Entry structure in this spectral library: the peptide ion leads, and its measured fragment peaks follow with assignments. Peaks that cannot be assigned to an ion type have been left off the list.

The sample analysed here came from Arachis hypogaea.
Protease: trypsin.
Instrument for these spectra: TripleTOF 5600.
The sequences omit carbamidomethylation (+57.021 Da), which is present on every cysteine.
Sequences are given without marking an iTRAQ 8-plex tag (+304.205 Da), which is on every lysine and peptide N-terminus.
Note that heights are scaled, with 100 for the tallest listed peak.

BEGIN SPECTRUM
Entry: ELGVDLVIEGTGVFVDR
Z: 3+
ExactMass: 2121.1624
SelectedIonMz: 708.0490
#m/z	Rel. Int.	Annotation
157.107	4	y1-H2O
273.125	9	y2-NH3
290.140	4	y2
372.185	7	y3-NH3
389.217	6	y3
434.259	30	b1
519.255	4	y4-NH3
536.284	13	y4
547.342	12	b2
604.358	26	b3
635.347	6	y5
692.367	18	y6
703.439	9	b4
800.437	5	b5-H2O
818.441	100	b5
832.418	5	y8-H2O
850.442	19	y8
931.531	31	b6
961.458	9	y9-H2O
979.488	23	y9
1030.619	12	b7
1074.568	7	y10-H2O
1092.555	18	y10
END SPECTRUM
Match confidence: 99%

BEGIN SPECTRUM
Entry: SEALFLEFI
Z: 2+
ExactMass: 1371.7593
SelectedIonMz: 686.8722
#m/z	Rel. Int.	Annotation
279.174	83	y2
305.212	28	whole tag
390.206	22	y3-H2O
392.237	26	b1
521.295	36	b2
592.322	100	b3
668.372	15	y5
678.383	15	prec-NH3^2
705.410	79	b4
852.472	68	b5
852.500	57	y7
1094.594	57	b7
END SPECTRUM
Match confidence: 98%

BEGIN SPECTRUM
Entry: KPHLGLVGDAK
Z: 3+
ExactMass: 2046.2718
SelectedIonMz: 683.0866
#m/z	Rel. Int.	Annotation
110.072	61	immonium H
451.320	92	y1
542.861	19	b4^2
627.900	19	b6^2
694.393	51	y4
737.515	100	b1
793.484	19	y5
963.579	20	y7
971.607	49	b3
1141.721	38	b5
1310.769	45	y10
END SPECTRUM
Match confidence: 98%

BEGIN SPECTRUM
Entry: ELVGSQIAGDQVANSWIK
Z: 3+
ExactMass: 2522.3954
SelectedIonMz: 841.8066
#m/z	Rel. Int.	Annotation
372.187	6	int VGSQ
406.267	5	a1
434.254	83	b1
451.317	100	y1
547.334	82	b2
564.409	31	y2
646.408	6	b3
703.415	33	b4
750.472	27	y3
762.460	6	a5
772.440	15	b5-H2O
790.464	14	b5
837.498	23	y4
900.506	15	b6-H2O
918.516	11	b6
951.550	19	y5
1022.589	18	y6
1031.595	19	b7
1102.626	21	b8
1121.642	6	y7
1274.670	16	b10
1402.749	9	b11
1501.808	9	b12
END SPECTRUM
Match confidence: 99%